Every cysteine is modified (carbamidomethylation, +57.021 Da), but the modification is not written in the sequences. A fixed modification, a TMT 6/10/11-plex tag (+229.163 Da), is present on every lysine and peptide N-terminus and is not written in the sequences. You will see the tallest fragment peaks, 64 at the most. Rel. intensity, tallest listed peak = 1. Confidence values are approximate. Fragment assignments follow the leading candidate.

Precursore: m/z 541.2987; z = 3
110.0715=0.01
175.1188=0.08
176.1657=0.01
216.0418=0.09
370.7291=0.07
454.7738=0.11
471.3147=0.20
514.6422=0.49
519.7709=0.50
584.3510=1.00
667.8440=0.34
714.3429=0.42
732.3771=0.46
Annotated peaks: 175.1188 is y1 +R, 584.3510 is y5, 370.7291 is y6(2+) +R, 454.7738 is y8(2+) +PA, 471.3147 is b3 +GLA, 714.3429 is b4 +Y[+79.9663], 519.7709 is b7(2+) +PAR, 667.8440 is b10(2+) +PAQ, 216.0418 is Imm-Y(ph)
Likeliest peptide: GLAY[+79.9663]PARPAQLR
Confidence: firm, 99%
Other possibilities: none
Mass error: +2.4 ppm; Matched intensity: 74%; Bond coverage: 6 of 11; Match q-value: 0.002; Protein match: LEM domain-containing protein 2 (LEMD2, Q8NC56); Species: Homo sapiens; Precursor neutral mass: 1620.874 Da; Stretches of unproven order: G1-A3, P5-A6, P8-Q10

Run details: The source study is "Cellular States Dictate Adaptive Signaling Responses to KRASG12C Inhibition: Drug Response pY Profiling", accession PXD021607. The sample was obtained from Homo sapiens. The sample: material: KRAS G12C lung cancer cell lines; genotype: KRAS G12C; extract: phosphotyrosine peptide enrichment (anti-pY-1000 and IMAC). Proteolytic enzyme: trypsin. Data were collected on Q Exactive.